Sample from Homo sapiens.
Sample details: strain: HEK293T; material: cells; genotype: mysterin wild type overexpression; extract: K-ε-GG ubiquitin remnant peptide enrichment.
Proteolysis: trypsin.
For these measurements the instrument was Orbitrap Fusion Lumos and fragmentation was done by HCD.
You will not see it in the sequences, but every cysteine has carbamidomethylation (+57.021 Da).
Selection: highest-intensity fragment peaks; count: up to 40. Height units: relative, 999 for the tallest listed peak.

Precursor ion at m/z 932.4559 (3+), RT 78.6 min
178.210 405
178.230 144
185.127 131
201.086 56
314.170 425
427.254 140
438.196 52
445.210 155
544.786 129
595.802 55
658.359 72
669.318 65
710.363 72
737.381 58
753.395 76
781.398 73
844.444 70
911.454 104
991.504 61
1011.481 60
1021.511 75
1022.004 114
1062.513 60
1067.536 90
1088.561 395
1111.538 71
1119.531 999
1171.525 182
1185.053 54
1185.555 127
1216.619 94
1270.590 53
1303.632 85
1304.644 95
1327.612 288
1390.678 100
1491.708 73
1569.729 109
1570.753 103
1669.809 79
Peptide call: IAELMPGASGAEVK[GG]GVCTEAGMYALR
Reliability: highly likely, 90%
PTMs: a diglycine remnant of ubiquitin on K14 | Calculated mass: 2794.3452 Da | Matched intensity: 52% | Bond coverage: 11 of 25 | Order not fixed by the main ion series: I1-A2, P6-V13, T18-E19, G21-R26
What each peak is:
178.210 405 unassigned
178.230 144 unassigned
185.127 131 b2
201.086 56 internal AE
314.170 425 b3
427.254 140 b4
438.196 52 unassigned
445.210 155 internal AELM
544.786 129 unassigned
595.802 55 unassigned
658.359 72 unassigned
669.318 65 unassigned
710.363 72 y6
737.381 58 unassigned
753.395 76 unassigned
781.398 73 y7
844.444 70 unassigned
911.454 104 unassigned
991.504 61 unassigned
1011.481 60 y9
1021.511 75 unassigned
1022.004 114 unassigned
1062.513 60 unassigned
1067.536 90 unassigned
1088.561 395 unassigned
1111.538 71 unassigned
1119.531 999 y21^2
1171.525 182 y10
1185.053 54 y22^2
1185.555 127 y22^2 13C
1216.619 94 unassigned
1270.590 53 y11
1303.632 85 unassigned
1304.644 95 unassigned
1327.612 288 y12
1390.678 100 unassigned
1491.708 73 unassigned
1569.729 109 y13
1570.753 103 unassigned
1669.809 79 unassigned